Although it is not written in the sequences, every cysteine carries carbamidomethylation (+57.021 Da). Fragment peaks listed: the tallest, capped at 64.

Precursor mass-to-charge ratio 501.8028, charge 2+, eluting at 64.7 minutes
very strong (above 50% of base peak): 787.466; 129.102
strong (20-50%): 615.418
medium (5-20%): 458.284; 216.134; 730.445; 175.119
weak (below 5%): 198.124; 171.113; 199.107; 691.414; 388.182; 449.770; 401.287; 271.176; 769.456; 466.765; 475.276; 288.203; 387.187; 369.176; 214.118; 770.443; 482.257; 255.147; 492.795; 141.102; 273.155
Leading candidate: SKGDLTILR
Estimated probability: 0.99
Other contenders: none
PTMs: none
Chemical formula: C43H79N13O14
Calculated mass: 1001.5869 Da
Explained intensity: 67%
Species: Saccharomyces cerevisiae
Neutral mass: 1001.591 Da
Stretches of unproven order: L5-T6
Annotation: 175.119 = y1, 198.124 = b2-H2O, 199.107 = b2-NH3, 216.134 = b2, 255.147 = b3-H2O, 271.176 = y2-NH3, 273.155 = b3, 288.203 = y2, 387.187 = internal-GDLT, 388.182 = b4, 401.287 = y3, 449.770 = y8-NH3++, 458.284 = y8++, 492.795 = p-H2O++, 615.418 = y5, 730.445 = y6, 769.456 = y7-H2O, 770.443 = y7-NH3, 787.466 = y7

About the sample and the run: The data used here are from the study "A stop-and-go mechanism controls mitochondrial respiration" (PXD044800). Biological source: Saccharomyces cerevisiae. Mitochondria solubilised in digitonin for blue-native PAGE slices, or in Laemmli buffer for SDS-PAGE sections; in-gel tryptic digestion; nano-LC C18 reversed phase; Orbitrap Exploris 480, positive mode, data-dependent HCD MS/MS, label-free. Proteolysis was carried out with trypsin. The instrument used was Orbitrap Exploris 480.